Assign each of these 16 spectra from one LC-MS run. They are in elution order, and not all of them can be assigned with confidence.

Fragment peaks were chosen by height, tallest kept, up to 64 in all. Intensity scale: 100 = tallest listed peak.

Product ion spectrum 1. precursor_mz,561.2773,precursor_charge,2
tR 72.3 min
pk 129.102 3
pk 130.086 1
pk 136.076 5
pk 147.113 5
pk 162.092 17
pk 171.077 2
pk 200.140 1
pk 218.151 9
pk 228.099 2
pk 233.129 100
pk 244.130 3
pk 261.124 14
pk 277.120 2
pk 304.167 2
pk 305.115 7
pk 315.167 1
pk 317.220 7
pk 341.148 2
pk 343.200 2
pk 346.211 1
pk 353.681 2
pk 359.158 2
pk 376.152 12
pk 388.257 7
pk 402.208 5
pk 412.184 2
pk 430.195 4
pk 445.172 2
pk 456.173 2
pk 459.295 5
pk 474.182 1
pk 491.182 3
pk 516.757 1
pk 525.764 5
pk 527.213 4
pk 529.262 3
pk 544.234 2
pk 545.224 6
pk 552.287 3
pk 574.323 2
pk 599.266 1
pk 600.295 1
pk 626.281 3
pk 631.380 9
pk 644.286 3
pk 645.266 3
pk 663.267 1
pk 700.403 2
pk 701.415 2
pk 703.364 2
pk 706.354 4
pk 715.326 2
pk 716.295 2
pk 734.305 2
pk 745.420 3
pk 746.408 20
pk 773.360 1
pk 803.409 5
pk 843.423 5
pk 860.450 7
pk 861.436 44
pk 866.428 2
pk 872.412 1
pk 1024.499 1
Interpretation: [+26.0157]-SFDDDKQIK
ID confidence: medium, 70%
Not ruled out: [+26.0157]-SDFDDKQIK - very low, 5%
Two adjacent residues could be the other way round.
Interpreted peaks (top candidate): 129.102 y1-18; 130.086 y1-17; 147.113 y1; 233.129 a2; 244.130 internal DK; 261.124 b2; 359.158 internal DDK; 376.152 b3; 388.257 y3; 474.182 internal DDDK; 491.182 b4; 631.380 y5; 716.295 b6-18; 734.305 b6; 746.408 y6; 843.423 y7-18; 861.436 y7

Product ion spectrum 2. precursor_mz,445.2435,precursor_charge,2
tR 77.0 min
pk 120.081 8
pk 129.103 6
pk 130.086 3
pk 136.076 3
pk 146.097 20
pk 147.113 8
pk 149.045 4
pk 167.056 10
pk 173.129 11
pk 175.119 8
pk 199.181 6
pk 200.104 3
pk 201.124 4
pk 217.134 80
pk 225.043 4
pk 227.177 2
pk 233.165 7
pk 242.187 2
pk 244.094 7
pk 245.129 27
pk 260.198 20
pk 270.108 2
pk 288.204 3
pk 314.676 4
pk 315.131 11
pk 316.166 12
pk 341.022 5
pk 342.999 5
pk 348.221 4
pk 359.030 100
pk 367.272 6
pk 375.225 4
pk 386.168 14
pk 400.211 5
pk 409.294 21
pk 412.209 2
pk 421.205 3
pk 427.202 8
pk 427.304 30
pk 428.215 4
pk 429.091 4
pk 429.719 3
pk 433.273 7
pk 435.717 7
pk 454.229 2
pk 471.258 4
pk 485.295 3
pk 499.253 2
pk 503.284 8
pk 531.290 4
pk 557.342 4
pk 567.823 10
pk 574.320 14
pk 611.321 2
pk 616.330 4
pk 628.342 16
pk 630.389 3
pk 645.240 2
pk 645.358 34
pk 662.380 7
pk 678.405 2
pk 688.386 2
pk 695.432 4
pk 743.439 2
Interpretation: [+26.0157]-AFAAGADIK
ID confidence: fairly high, 85%
Not ruled out: n/a
Interpreted peaks: 120.081 Imm-F; 129.103 y1-18; 130.086 y1-17; 147.113 y1; 200.104 internal AAG; 217.134 a2; 242.187 y2-18; 244.094 internal GAD; 245.129 b2; 260.198 y2; 315.131 internal AGAD; 316.166 b3; 375.225 y3; 503.284 y5; 574.320 y6; 645.358 y7

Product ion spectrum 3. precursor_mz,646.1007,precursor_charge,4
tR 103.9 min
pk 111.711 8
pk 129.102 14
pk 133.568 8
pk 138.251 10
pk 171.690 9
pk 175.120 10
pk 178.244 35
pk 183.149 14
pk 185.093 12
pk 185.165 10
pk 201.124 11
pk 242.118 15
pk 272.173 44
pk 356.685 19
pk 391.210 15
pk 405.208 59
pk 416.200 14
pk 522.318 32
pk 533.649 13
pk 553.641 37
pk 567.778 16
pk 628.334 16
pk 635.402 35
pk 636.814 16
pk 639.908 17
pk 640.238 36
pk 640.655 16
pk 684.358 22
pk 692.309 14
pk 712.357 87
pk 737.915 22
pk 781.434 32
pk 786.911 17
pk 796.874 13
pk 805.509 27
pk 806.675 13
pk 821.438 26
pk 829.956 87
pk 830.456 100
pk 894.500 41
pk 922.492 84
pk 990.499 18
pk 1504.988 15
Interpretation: WSRPGGAPLPSGVQEQQGILHIPR picked at isotope +1
ID confidence: fairly high, 90%
Not ruled out: n/a
Interpreted peaks: 175.120 y1; 185.093 internal PS; 272.173 y2; 356.685 b7^2+; 405.208 b8^2+; 522.318 y4; 553.641 y15^3+; 635.402 y5; 684.358 a7; 712.357 b7; 737.915 y13^2+; 781.434 y14^2+; 805.509 y7; 821.438 y15-17^2+; 829.956 y15^2+; 830.456 y15^2+ iso1; 894.500 a9; 922.492 b9

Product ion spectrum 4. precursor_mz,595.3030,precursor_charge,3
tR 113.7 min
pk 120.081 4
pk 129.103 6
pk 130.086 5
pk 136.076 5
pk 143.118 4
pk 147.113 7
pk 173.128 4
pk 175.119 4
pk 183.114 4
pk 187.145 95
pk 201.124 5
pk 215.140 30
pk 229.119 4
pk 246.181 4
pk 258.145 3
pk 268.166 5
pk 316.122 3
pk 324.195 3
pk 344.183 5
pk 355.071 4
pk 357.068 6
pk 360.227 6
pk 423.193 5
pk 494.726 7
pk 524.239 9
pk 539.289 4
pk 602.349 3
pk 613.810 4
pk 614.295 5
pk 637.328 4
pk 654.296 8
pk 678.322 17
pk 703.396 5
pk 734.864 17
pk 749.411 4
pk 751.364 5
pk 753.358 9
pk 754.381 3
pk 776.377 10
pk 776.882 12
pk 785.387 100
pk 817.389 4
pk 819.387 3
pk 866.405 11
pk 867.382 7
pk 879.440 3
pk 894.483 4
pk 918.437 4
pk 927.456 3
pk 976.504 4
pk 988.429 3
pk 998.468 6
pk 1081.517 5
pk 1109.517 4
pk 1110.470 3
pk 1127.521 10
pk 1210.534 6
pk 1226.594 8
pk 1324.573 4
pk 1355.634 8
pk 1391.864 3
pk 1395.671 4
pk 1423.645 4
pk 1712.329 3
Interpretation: TITLEVEASDTIENVK, carrying a sodium ion in place of a proton (+21.982 Da) at an undetermined site
ID confidence: fairly high, 90%
Not ruled out: n/a
Interpreted peaks: 129.103 y1-18; 130.086 y1-17; 147.113 y1; 187.145 a2; 201.124 internal EV-28; 215.140 b2; 229.119 internal EV; 246.181 y2; 344.183 internal TLE; 360.227 y3; 602.349 y5; 678.322 y12^2+; 703.396 y6; 734.864 y13^2+; 776.377 y14-18^2+; 776.882 y14-17^2+; 785.387 y14^2+; 927.456 y8; 998.468 y9; 1081.517 b10; 1109.517 y10-18; 1127.521 y10; 1226.594 y11; 1355.634 y12

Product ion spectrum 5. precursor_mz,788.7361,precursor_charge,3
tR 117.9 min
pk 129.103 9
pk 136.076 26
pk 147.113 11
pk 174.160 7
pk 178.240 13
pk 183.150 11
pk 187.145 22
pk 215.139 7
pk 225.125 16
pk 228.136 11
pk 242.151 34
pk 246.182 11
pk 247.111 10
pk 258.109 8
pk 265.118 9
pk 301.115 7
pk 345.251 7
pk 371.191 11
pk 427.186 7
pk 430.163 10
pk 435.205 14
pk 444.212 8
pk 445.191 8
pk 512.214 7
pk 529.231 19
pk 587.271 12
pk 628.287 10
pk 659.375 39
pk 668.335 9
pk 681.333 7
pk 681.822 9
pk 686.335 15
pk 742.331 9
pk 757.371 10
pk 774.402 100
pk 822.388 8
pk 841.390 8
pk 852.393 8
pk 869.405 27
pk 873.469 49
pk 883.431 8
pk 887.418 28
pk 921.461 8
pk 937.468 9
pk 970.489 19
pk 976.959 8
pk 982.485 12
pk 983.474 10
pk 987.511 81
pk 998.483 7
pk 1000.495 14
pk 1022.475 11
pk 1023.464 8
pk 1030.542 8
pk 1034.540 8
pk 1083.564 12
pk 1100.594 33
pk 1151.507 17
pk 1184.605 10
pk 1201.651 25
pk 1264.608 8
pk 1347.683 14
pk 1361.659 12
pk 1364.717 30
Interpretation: LQESEVNSIYTLNVN[+0.9840]GQEVVK
ID confidence: high, 99%
Not ruled out: n/a
Interpreted peaks: 129.103 y1-18; 136.076 Imm-Y; 147.113 y1; 187.145 internal TL-28; 215.139 internal TL; 225.125 b2-17; 228.136 internal LN; 242.151 b2; 246.182 y2; 247.111 internal YT-18; 258.109 internal QE; 265.118 internal YT; 301.115 internal N[+0.9840]GQ; 345.251 y3; 371.191 b3; 445.191 internal ESEV; 587.271 b5; 659.375 y6; 668.335 b6-18; 686.335 b6; 757.371 y7-17; 774.402 y7; 869.405 b8-18; 873.469 y8; 887.418 b8; 970.489 y9-17; 982.485 b9-18; 983.474 b9-17; 987.511 y9; 1000.495 b9; 1083.564 y10-17; 1100.594 y10; 1184.605 y11-17; 1201.651 y11; 1264.608 b11; 1347.683 y12-17; 1364.717 y12

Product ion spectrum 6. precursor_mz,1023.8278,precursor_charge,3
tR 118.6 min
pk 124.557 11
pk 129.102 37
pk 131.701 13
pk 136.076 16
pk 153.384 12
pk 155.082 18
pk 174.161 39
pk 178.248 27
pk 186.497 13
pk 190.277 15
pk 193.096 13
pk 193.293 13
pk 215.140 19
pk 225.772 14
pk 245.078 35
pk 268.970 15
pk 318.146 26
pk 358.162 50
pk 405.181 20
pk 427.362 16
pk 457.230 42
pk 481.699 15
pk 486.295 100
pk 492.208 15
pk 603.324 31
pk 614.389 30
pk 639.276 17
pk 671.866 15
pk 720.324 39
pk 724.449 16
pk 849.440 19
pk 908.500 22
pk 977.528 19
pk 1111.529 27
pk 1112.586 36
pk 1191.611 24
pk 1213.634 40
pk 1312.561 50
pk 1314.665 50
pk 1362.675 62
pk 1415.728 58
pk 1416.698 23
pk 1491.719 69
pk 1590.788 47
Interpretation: IEPGYSSIDSSTTTDVTTTGFYMKPLEK picked at isotope +1
ID confidence: fairly high, 90%
Not ruled out: n/a
Interpreted peaks: 129.102 y1-18; 136.076 Imm-Y; 215.140 a2; 318.146 internal PGY; 405.181 internal PGYS; 486.295 y4; 492.208 internal PGYSS; 614.389 y5; 908.500 y7; 1111.529 y20^2+; 1112.586 y9; 1213.634 y10; 1415.728 y12

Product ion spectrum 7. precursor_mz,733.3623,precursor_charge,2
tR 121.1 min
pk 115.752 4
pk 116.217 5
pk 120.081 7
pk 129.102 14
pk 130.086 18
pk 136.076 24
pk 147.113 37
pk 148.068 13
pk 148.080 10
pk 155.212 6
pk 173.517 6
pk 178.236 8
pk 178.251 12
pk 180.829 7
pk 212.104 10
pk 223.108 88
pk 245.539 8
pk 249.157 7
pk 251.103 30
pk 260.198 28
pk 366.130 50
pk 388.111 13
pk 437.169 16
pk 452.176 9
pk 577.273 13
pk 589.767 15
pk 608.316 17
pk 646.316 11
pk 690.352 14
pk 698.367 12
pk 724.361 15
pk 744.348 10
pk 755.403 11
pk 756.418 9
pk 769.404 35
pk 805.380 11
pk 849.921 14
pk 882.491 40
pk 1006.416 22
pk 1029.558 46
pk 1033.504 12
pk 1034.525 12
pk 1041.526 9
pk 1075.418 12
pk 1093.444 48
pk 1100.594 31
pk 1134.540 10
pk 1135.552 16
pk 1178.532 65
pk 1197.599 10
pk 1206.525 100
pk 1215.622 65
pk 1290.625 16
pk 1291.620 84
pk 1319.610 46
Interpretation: SYDAFIASESLIK, carrying a sodium ion in place of a proton (+21.982 Da) at an undetermined site
ID confidence: fairly high, 90%
Not ruled out: n/a
Interpreted peaks: 120.081 Imm-F; 129.102 y1-18; 130.086 y1-17; 136.076 Imm-Y; 147.113 y1; 223.108 a2; 251.103 b2; 260.198 y2; 366.130 b3; 437.169 b4; 608.316 y11^2+; 698.367 y6; 724.361 precursor-18^2+; 769.404 y7; 882.491 y8; 1006.416 b9; 1029.558 y9; 1093.444 b10; 1100.594 y10; 1178.532 a11; 1197.599 y11-18; 1206.525 b11; 1215.622 y11; 1291.620 a12; 1319.610 b12

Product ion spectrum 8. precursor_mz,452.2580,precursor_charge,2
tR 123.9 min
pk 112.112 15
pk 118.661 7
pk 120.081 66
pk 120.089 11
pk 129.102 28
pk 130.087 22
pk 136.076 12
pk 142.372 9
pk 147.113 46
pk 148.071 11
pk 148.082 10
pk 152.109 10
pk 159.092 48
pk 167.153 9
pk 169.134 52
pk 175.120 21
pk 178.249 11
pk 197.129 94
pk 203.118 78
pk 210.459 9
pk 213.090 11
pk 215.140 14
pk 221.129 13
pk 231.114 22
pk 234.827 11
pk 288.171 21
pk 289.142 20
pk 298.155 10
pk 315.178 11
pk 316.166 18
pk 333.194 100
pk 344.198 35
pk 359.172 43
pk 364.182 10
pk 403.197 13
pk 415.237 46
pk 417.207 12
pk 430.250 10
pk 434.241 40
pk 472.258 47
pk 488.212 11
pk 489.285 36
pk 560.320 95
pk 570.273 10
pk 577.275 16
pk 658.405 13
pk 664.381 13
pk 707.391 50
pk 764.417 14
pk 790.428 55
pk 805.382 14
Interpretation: [+26.0157]-LGFAGVWK
ID confidence: fairly high, 90%
Not ruled out: n/a
Interpreted peaks: 112.112 a1; 120.081 Imm-F; 129.102 y1-18; 130.087 y1-17; 147.113 y1; 159.092 Imm-W; 169.134 a2; 197.129 b2; 316.166 y2-17; 333.194 y2; 344.198 b3; 415.237 b4; 472.258 b5; 489.285 y4; 560.320 y5; 707.391 y6; 764.417 y7

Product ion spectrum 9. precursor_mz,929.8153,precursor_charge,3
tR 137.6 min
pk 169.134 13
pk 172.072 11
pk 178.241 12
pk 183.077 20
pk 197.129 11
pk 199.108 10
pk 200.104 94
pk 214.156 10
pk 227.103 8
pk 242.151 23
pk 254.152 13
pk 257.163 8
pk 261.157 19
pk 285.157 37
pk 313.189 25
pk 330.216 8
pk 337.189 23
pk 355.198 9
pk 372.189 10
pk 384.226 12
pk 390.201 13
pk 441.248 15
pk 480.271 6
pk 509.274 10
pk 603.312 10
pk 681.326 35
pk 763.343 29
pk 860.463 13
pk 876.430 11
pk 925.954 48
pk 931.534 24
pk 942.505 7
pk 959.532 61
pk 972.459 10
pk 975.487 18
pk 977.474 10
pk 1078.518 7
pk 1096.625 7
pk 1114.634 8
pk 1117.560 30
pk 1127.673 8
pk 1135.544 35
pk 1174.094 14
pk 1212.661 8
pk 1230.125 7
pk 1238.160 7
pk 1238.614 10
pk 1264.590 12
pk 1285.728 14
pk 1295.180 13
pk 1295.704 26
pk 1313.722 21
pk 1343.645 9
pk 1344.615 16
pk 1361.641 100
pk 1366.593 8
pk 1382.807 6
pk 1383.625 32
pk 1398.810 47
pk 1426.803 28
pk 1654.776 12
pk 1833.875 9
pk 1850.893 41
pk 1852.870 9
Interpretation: no confident match

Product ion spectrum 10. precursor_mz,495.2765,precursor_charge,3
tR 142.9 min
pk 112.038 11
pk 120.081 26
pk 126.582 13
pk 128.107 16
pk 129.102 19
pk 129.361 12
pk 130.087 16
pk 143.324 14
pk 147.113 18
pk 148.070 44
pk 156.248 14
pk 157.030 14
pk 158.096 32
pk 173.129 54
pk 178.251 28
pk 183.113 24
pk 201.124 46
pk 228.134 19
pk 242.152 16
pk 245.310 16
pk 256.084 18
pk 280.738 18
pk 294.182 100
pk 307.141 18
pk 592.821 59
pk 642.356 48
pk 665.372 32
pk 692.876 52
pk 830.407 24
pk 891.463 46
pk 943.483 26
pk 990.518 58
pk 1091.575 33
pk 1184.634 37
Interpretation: VTVAGLILAGSADFK and a sodium ion in place of a proton (+21.982 Da), position not fixed by the fragments
ID confidence: fairly high, 90%
Not ruled out: n/a
Interpreted peaks: 120.081 Imm-F; 129.102 y1-18; 130.087 y1-17; 147.113 y1; 173.129 a2; 183.113 b2-18; 201.124 b2; 228.134 internal VAG; 242.152 internal AGL; 294.182 y2; 592.821 y12^2+; 642.356 y13^2+; 692.876 y14^2+; 830.407 y8; 943.483 y9; 1184.634 y12

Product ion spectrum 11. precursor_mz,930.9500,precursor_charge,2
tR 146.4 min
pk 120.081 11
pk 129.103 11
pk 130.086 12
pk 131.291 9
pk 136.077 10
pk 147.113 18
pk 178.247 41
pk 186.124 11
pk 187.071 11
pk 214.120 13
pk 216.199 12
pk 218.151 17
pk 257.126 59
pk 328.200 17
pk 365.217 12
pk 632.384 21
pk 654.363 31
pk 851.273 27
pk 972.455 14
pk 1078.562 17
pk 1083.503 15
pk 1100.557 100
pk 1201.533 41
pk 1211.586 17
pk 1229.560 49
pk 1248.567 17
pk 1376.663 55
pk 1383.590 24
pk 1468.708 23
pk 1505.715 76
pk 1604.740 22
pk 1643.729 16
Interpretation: AANVEFEPYWPGLFAK with a sodium ion in place of a proton (+21.982 Da); the site is not settled
ID confidence: fairly high, 90%
Not ruled out: n/a
Interpreted peaks: 120.081 Imm-F; 129.103 y1-18; 130.086 y1-17; 136.077 Imm-Y; 147.113 y1; 186.124 internal NV-28; 214.120 internal NV; 218.151 y2; 257.126 b3; 365.217 y3; 632.384 y6; 1078.562 y9; 1211.586 y10-18; 1376.663 y11; 1383.590 b12; 1505.715 y12; 1643.729 b14

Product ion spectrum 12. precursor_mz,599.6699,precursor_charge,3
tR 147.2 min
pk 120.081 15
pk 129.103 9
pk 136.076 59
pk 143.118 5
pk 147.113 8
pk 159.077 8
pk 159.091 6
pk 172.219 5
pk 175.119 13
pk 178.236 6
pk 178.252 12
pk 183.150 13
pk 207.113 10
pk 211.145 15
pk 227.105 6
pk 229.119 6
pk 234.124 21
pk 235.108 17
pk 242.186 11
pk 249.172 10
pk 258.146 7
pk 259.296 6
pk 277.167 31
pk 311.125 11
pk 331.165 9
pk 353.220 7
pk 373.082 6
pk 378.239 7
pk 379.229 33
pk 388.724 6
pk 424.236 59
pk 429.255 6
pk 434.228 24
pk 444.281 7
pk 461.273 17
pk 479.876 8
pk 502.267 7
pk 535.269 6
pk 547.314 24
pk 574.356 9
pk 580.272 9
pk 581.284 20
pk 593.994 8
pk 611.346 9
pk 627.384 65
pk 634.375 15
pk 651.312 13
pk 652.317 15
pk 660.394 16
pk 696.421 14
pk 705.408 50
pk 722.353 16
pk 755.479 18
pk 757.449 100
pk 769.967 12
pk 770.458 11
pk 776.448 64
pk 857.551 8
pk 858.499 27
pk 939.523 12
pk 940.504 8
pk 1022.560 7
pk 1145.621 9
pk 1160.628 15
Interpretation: [+26.0157]-IHFPLAAYTPLISAEK
ID confidence: fairly high, 85%
Not ruled out: n/a
Interpreted peaks: 120.081 Imm-F; 129.103 y1-18; 136.076 Imm-Y; 147.113 y1; 159.077 internal SA; 183.150 internal PL-28; 207.113 internal AY-28; 211.145 internal PL; 235.108 internal AY; 249.172 a2; 258.146 y2-18; 277.167 b2; 353.220 internal PLAA; 379.229 y7^2+; 388.724 b7^2+; 424.236 b3; 434.228 y4; 547.314 y5; 593.994 precursor-17^3+; 611.346 internal PLISAE; 634.375 b5; 660.394 y6; 705.408 b6; 757.449 y7; 776.448 b7; 858.499 y8; 939.523 b8; 1022.560 b9-18; 1145.621 y11-18

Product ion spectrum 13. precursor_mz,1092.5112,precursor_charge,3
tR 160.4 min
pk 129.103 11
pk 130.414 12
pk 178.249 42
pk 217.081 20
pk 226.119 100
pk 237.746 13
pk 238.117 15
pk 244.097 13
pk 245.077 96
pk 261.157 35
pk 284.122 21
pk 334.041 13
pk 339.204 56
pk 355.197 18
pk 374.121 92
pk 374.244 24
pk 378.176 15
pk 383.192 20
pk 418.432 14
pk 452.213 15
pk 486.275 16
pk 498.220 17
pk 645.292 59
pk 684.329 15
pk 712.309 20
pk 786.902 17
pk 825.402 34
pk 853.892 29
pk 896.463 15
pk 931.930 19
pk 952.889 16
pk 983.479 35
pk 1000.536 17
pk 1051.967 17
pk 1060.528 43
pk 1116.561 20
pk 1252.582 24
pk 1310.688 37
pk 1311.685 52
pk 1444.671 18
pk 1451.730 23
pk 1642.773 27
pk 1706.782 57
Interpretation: DEEIPQIPDAVFDVPTGAEC[+57.0215]DDM[+15.9949]NLLLNK picked at isotope +1
ID confidence: fairly high, 85%
Not ruled out: n/a
Interpreted peaks: 129.103 y1-18; 217.081 a2; 245.077 b2; 261.157 y2; 284.122 internal PDA; 339.204 internal IPQ; 355.197 internal VPTG; 374.121 b3; 374.244 y3; 383.192 internal PDAV; 645.292 internal PDAVFD; 825.402 b7; 853.892 y15^2+; 1444.671 y13-64; 1642.773 y15-64; 1706.782 y15

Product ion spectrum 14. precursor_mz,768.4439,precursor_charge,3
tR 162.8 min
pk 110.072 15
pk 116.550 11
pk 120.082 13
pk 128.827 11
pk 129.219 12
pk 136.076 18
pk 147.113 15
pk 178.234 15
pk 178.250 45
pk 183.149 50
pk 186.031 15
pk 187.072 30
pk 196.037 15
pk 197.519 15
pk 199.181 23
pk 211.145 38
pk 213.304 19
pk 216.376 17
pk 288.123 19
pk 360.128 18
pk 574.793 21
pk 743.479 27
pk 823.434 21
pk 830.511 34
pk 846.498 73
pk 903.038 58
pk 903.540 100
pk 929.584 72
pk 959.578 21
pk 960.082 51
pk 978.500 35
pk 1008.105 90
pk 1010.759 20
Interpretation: DATPLLGLIQDHVVSGVLLSVR picked at isotope +1
ID confidence: fairly high, 90%
Not ruled out: n/a
Interpreted peaks: 110.072 Imm-H; 183.149 internal PL-28; 187.072 b2; 211.145 internal PL; 288.123 b3; 743.479 y7; 830.511 y8; 846.498 y16^2+; 903.038 y17^2+; 903.540 y17^2+ iso1; 929.584 y9; 959.578 y18^2+; 960.082 y18^2+ iso1; 1008.105 y19^2+

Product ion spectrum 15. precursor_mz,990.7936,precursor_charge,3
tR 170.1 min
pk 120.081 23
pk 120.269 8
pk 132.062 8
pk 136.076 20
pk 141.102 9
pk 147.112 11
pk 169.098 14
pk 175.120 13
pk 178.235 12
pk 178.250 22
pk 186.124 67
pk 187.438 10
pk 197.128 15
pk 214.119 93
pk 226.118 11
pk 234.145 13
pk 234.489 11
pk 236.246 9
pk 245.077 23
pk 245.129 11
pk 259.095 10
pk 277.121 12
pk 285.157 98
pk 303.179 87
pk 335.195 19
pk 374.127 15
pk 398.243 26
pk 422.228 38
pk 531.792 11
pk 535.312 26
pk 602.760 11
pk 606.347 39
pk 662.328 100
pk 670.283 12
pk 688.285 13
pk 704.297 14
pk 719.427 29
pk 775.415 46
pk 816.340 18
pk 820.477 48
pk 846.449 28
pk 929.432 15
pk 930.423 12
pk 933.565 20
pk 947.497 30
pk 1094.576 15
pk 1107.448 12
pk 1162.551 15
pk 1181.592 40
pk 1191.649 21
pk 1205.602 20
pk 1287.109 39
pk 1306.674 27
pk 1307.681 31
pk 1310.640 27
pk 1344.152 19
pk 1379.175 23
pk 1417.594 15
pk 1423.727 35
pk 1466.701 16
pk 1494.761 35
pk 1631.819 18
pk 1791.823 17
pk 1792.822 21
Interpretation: N[+0.9840]GVDTEAQLDEDEFVDEEITIALSTSK picked at isotope +1
ID confidence: fairly high, 90%
Not ruled out: n/a
Interpreted peaks: 120.081 Imm-F; 147.112 y1; 234.145 y2; 335.195 y3; 422.228 y4; 535.312 y5; 606.347 y6; 688.285 b7; 719.427 y7; 816.340 b8; 820.477 y8; 929.432 b9; 933.565 y9; 1191.649 y11; 1306.674 y12; 1307.681 y12 iso1

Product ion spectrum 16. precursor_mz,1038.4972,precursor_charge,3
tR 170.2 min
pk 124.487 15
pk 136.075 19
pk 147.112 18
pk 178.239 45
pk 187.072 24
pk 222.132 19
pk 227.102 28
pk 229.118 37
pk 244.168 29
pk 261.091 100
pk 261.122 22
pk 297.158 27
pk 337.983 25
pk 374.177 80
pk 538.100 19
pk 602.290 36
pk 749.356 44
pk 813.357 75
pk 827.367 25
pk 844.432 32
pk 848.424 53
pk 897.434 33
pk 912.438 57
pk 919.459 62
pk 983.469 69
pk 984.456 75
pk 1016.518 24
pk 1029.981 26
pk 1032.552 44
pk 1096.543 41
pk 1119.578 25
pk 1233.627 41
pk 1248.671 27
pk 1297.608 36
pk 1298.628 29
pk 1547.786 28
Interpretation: MELIDLEDDTIDAEVLNSLAVTM[+15.9949]ENFR picked at isotope +1
ID confidence: fairly high, 90%
Not ruled out: n/a
Interpreted peaks: 261.091 b2; 374.177 b3; 602.290 b5; 813.357 y6; 844.432 b7; 912.438 y7; 983.469 y8; 1032.552 y9-64; 1096.543 y9; 1119.578 y10-64; 1233.627 y11-64; 1297.608 y11

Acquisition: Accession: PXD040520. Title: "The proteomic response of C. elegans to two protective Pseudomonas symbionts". The sample analysed here came from Caenorhabditis elegans. The study asks how two protective Pseudomonas isolates from the natural C. elegans microbiota change the host proteome. Wild-type worms were raised on peptone-free medium plates with lawns of P. lurida MYb11, P. fluorescens MYb115 or the control E. coli OP50, and were harvested as young adults, with four biological replicates per diet. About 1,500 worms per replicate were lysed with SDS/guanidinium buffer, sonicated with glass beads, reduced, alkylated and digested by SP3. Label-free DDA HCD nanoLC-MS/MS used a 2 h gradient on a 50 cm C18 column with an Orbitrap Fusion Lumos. Sample details: material: whole body; genotype: wild type; treatment: Escherichia coli OP50 (control); time: 12 h post L4 (young adult); medium: peptone-free medium plates. Protein digestion was performed with trypsin. Instrument and fragmentation method: Orbitrap Fusion Lumos, HCD.